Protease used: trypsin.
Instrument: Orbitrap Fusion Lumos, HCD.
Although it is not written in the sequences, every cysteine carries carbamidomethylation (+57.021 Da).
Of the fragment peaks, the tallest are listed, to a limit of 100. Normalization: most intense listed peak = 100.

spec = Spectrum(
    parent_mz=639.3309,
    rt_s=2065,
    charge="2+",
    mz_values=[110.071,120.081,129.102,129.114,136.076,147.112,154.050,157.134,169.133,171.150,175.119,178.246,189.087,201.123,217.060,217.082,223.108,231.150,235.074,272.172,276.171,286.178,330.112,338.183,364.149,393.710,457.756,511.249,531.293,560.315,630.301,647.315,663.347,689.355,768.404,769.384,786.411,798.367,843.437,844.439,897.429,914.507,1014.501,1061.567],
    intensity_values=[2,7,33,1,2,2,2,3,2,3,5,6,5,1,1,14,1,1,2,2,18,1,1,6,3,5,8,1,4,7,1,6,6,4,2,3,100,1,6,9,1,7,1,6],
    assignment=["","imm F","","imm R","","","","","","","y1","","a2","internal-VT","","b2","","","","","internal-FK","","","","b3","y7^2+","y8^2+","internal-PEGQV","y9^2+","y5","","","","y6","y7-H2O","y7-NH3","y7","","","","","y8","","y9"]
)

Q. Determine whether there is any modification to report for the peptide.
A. No modification to report.

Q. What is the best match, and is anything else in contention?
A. SEFKPEGQVTR (99%)

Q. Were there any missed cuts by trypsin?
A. No site was missed.